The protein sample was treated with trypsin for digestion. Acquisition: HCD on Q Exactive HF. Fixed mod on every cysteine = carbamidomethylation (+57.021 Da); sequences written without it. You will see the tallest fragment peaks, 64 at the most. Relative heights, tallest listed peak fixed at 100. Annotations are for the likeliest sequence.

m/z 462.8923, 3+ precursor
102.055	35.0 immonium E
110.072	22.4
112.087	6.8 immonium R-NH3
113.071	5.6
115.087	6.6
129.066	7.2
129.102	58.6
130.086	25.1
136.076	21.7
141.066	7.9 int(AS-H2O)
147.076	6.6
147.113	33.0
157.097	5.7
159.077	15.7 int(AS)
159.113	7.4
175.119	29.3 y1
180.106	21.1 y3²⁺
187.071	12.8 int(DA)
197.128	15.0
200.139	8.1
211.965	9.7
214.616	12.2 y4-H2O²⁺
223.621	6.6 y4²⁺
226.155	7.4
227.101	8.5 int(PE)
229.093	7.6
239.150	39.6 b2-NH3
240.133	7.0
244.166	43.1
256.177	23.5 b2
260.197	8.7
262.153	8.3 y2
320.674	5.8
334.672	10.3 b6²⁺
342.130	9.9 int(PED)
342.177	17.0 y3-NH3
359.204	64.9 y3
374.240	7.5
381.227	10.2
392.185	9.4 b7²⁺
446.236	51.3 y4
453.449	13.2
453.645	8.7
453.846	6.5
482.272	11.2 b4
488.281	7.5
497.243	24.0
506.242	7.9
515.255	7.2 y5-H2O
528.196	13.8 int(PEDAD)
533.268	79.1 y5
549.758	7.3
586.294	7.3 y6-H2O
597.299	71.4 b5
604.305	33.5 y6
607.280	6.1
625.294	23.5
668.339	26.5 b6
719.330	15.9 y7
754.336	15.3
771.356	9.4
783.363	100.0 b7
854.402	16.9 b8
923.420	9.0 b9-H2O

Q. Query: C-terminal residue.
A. R (arginine).

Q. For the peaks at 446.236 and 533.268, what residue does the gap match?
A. Difference 87.032, in line with serine (S) (residue mass 87.032).

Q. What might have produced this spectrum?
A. VRPEDADASSPSR
How sure: 99%

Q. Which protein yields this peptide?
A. Protein ECM30 (ECM30, Q06673), residues 20 to 32.